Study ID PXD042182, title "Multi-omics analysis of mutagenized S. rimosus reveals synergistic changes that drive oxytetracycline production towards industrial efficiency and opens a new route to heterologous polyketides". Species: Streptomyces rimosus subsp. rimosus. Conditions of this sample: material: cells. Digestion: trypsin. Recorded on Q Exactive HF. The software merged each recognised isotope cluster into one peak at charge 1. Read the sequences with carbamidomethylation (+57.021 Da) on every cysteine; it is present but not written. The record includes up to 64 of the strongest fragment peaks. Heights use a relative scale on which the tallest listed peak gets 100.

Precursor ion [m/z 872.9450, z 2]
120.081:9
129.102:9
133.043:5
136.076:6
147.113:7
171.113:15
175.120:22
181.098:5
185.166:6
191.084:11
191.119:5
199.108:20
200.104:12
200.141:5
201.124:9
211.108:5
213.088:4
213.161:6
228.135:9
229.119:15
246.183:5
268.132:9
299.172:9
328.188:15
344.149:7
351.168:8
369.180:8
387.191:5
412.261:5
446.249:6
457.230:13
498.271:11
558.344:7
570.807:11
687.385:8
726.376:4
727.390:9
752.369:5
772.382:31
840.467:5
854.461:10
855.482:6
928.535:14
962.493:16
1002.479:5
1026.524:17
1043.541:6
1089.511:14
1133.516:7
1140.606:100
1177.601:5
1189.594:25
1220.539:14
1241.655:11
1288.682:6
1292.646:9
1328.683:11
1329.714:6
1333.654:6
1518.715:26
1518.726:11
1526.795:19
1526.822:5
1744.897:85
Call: FAPTSTPDQLEAAGALR [0.99]
Modifications: none; Molecular formula: C76H121N21O26; Calculated monoisotopic mass: 1743.8792 Da; Precursor mass error: -2.1 ppm; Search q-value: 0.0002; Species: Streptomyces rimosus
Fragment annotation: 1140.606 -> y11, 1744.897 -> p, 175.120 -> y1, 1526.795 -> y15, 1026.524 -> y10-NH3, 928.535 -> y9, 200.104 -> int. AAG, 1241.655 -> y12, 1328.683 -> y13, 570.807 -> y11²⁺, 120.081 -> imm F, 687.385 -> y7, 558.344 -> y6, 1043.541 -> y10, 387.191 -> int. PTST, 191.119 -> a2
Likely co-fragmented peptide: LDVEVYGEITQHDVK, charge 2, m/z 872.94; its peaks: 147.113 -> y1, 229.119 -> b2, 246.183 -> y2, 328.188 -> b3, 457.230 -> b4, 498.271 -> y4, 840.467 -> y7, 1189.594 -> y10